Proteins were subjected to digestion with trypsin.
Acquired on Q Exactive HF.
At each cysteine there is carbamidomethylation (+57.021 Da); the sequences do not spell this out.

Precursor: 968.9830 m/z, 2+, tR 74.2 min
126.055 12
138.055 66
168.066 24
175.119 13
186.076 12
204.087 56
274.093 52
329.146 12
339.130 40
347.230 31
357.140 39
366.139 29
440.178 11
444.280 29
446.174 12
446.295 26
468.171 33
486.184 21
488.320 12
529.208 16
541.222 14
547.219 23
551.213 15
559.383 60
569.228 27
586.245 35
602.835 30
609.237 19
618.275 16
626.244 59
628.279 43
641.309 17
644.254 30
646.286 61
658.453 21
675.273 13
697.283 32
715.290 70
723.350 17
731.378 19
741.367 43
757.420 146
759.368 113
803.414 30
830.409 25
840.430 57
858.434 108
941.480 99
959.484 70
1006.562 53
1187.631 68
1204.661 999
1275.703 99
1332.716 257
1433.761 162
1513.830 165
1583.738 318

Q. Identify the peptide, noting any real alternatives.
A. ESGTETGAPTSCTVLVTVK [99%]

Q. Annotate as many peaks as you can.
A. 347.230 [y3] | 446.295 [y4] | 559.383 [y5] | 658.453 [y6] | 1006.562 [y9] | 1204.661 [y11] | 602.835 [y11++] | 1275.703 [y12] | 1332.716 [y13] | 1433.761 [y14] | 1187.631 [y11-NH3] | 357.140 [b4-H2O] | 486.184 [b5-H2O] | 644.254 [b7-H2O] | 715.290 [b8-H2O] | 446.174 [internal-PTSC] | 547.219 [internal-PTSCT] | 646.286 [internal-PTSCTV]

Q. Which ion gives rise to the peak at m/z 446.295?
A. At m/z 446.295: y4, corresponding to the last 4 residues (VTVK), charge 1+.

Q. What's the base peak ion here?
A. The peak at m/z 1204.661 is assigned to y11, which represents the last 11 residues (PTSCTVLVTVK), charge 1+.

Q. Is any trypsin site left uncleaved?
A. It has none.